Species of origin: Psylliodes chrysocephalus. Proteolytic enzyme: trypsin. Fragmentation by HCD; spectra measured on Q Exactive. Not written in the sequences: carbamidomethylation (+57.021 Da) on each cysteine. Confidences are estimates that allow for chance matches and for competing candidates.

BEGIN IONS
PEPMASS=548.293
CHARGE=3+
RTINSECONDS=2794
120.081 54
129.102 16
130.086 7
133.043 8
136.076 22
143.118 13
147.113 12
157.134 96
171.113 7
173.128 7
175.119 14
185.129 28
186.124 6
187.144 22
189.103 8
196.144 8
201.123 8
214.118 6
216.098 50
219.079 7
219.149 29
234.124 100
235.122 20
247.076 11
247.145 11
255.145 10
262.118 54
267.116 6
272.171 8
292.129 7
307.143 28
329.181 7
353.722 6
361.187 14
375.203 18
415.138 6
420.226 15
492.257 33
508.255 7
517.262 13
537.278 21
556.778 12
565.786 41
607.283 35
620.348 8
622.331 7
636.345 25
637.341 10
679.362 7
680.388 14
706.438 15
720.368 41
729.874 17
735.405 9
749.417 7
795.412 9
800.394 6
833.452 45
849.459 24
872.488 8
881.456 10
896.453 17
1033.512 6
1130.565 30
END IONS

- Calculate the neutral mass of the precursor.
  By the relation M = (m/z − 1.00728) × 3, M is 1641.857 Da.

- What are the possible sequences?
  1. ALTNLPHTDFILCK (firm, 99%)

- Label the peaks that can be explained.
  {"120.081": "F immonium", "129.102": "y1-H2O", "130.086": "y1-NH3", "133.043": "C(cam) immonium", "147.113": "y1", "157.134": "a2", "185.129": "b2", "307.143": "y2", "329.181": "LTN internal", "420.226": "y3", "508.255": "y8-H2O++", "517.262": "y8++", "556.778": "y9-H2O++", "565.786": "y9++", "622.331": "y10++", "729.874": "y12++", "795.412": "y6", "896.453": "y7", "1033.512": "y8", "1130.565": "y9"}

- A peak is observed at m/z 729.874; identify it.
  The ion y12++ gives the peak at m/z 729.874; it corresponds to the last 12 residues (TNLPHTDFILCK), charge 2+.

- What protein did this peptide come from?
  Eukaryotic translation initiation factor 3 subunit K (PSYICH_LOCUS5714, A0A9P0CS99), residues 71 to 84.

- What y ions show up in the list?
  y1, y2, y3, y6, y7, y8, y9, y10 and y12.

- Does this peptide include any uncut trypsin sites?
  None present.